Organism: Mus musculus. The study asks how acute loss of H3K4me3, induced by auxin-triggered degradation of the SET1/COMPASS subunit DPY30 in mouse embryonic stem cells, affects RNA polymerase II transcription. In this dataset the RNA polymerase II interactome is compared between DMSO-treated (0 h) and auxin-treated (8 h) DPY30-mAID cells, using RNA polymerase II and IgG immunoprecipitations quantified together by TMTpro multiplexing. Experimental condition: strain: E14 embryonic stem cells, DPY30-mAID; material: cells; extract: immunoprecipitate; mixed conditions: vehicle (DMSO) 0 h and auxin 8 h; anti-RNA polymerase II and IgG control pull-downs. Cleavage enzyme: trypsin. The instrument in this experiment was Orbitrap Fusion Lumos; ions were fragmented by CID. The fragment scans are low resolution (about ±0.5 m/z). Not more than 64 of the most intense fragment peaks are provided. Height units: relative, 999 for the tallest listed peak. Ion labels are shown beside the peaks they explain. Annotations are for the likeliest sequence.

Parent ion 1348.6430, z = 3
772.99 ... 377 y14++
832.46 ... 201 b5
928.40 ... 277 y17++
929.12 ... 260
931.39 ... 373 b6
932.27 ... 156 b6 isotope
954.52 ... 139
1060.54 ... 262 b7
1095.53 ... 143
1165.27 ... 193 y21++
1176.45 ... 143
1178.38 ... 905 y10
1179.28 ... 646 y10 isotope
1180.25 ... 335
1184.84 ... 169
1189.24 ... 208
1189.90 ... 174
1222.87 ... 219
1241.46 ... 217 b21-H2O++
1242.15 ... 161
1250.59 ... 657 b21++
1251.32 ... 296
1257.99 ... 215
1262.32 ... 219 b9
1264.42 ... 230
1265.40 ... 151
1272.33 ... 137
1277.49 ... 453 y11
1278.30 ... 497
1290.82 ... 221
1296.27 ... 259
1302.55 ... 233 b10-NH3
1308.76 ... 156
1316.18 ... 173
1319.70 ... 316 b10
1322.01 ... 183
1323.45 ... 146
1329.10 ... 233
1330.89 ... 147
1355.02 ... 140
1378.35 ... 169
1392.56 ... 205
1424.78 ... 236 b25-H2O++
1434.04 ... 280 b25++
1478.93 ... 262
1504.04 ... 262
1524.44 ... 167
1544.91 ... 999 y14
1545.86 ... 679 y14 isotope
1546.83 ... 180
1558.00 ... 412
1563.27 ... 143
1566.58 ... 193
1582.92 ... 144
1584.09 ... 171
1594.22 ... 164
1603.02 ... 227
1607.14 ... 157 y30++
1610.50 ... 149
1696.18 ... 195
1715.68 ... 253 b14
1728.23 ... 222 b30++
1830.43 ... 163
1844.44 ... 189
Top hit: [+304.2071]-QEQAAVEDSGPGEINEDDPDVPAVVPLSEYDAVER
Match confidence: 90%
PTMs: a TMTpro tag on the N-terminus
Molecular formula: C166[13C]7H268N42[15N]2O67
Theoretical neutral mass: 4042.9092 Da
Error: -0.5 ppm
Explained intensity: 49%
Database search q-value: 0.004
Protein match: A-kinase anchor protein 12 (Akap12, Q9WTQ5)
Protein positions: 803-837
Organism: Mus musculus
Residues the ladder does not order: Q1-A5, D8-S9, P11-I14, N15-D18, P19-V21, P22-V24, P26-Y30, D31-R35